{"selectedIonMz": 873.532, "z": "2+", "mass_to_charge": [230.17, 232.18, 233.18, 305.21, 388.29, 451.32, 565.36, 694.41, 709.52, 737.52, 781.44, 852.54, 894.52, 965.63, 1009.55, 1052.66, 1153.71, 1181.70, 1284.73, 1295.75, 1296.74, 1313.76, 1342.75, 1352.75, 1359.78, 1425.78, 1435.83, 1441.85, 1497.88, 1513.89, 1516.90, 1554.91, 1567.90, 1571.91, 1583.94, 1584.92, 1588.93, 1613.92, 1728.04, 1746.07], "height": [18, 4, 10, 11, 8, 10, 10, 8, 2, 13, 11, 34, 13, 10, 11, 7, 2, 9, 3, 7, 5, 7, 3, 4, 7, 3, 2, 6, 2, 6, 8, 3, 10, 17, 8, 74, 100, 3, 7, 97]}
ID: (+304.21)-K(+304.21)DISENK(+304.21)
Est. probability: 0.99
PTMs: a TMTpro tag on the N-terminus, a TMTpro tag on K1 and a TMTpro tag on K7
Chemical formula: C58[13C]21H135N13[15N]6O23
Cleavages seen: 6 of 6
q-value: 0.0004
Source protein: Heat shock cognate 71 kDa protein (HSPA8, P11142)
Labelled peaks: y1 451.32; y2 565.36; y3 694.41; y4 781.44; y5 894.52; y6 1009.55; b1 737.52; b2 852.54; b3 965.63; b4 1052.66; b5 1181.70; b6 1295.75; a1 709.52; a5 1153.71; precursor 1746.07; tag ion 305.21

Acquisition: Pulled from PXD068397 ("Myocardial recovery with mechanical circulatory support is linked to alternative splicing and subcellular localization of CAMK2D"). The sample under study is from Homo sapiens. Proteins were cut into peptides with trypsin. Data were collected on Q Exactive HF-X. These are deconvoluted peaks, so an ion of higher charge, the precursor included, can appear at its 1+ m/z.